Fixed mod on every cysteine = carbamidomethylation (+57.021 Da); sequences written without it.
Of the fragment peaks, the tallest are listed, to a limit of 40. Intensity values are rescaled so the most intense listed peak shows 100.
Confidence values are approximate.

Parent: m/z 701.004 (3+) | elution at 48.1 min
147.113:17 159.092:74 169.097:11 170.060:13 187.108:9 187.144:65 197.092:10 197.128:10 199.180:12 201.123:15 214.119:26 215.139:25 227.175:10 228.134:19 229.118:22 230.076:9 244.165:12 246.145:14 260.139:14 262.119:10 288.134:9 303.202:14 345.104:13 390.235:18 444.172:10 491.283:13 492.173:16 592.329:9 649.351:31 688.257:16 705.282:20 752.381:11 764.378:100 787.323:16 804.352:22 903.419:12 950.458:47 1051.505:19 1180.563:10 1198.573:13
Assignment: VNFDNDVVFTWN[+0.9840]GTTSGVK
Confidence: very high, 99%
PTMs: deamidation on N12 | Calculated monoisotopic mass: 2099.9800 Da | Explained intensity: 72% | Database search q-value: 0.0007 | Protein: phosphoserine transaminase (Cthe_0295, A3DC54) | Residues: 130-148 | Taxon: Acetivibrio thermocellus | Observed mass: 2099.990 Da | Residues the ladder does not order: V1-N2, F3-D6, G17-V18
Fragment matches: y1 (147.113); y3 (303.202); y4 (390.235); y5 (491.283); y5++ (246.145); y6 (592.329); y7 (649.351); y8 (764.378); y9 (950.458); y10 (1051.505); y11 (1198.573); b2 (214.119); b6 (705.282); b7 (804.352); b8 (903.419); y4-NH3++ (187.108); y11-H2O (1180.563); b2-NH3 (197.092); b6-NH3 (688.257); b7-NH3 (787.323); internal DN (230.076); internal TW-CO (260.139); internal NF (262.119); internal TW (288.134); internal DND (345.104); internal DNDV (444.172); internal FDND (492.173); imm(W) (159.092)

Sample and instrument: Sample details: organism: SEM1b microbial consortium (Ruminiclostridium thermocellum, Coprothermobacter proteolyticus, Methanothermobacter thermautotrophicus and others); material: cells from culture; medium: spruce cellulose medium; time: 38 h. Digested with trypsin. MS/MS on Q Exactive, fragmentation by HCD.